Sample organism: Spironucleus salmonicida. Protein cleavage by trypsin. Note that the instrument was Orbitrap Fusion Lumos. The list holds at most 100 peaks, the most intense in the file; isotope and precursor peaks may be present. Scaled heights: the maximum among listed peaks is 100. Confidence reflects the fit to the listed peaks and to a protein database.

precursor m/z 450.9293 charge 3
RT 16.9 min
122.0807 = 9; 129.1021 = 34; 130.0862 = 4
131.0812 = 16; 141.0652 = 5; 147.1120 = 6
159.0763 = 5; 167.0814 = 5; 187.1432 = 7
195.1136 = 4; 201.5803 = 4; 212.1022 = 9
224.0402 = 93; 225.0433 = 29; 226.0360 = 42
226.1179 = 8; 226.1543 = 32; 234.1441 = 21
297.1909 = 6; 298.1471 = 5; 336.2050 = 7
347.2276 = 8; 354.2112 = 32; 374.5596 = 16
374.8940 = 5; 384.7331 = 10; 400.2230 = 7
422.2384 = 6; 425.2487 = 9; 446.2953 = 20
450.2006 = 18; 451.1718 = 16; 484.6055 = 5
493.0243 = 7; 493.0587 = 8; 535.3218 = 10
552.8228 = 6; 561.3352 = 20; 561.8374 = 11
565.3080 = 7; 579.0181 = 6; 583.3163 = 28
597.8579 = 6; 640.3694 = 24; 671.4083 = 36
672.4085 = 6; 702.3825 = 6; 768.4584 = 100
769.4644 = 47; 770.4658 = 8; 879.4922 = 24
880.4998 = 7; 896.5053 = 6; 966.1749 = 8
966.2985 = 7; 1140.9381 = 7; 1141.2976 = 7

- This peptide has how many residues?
  13 residues long.

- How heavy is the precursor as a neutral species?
  It comes to 1349.766 Da, via (m/z − 1.00728) × 3.

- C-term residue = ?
  The residue is lysine (K).

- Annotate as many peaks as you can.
  147.1120 [y1], 234.1441 [y2], 347.2276 [y3], 446.2953 [y4], 671.4083 [y6], 336.2050 [y6++], 768.4584 [y7], 384.7331 [y7++], 561.3352 [y10++], 374.5596 [y10+++], 640.3694 [y12++], 159.0763 [b2], 583.3163 [b6], 129.1021 [y1-H2O], 130.0862 [y1-NH3], 879.4922 [y8-NH3], 552.8228 [y10-NH3++], 141.0652 [b2-H2O], 212.1022 [b3-H2O], 565.3080 [b6-H2O], 131.0812 [a2], 195.1136 [internal PP], 226.1179 [internal QP], 226.1543 [internal PK], 297.1909 [internal APK], 354.2112 [internal PKQ], 422.2384 [internal PPQV], 425.2487 [internal APKQ], 535.3218 [internal PPQVI], 374.8940 [y10+++ M+1], 561.8374 [y10++ M+1], 672.4085 [y6 M+1], 769.4644 [y7 M+1], 770.4658 [y7 M+2], 880.4998 [y8-NH3 M+1]

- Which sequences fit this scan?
  ASAPKQPPQVISK, almost certain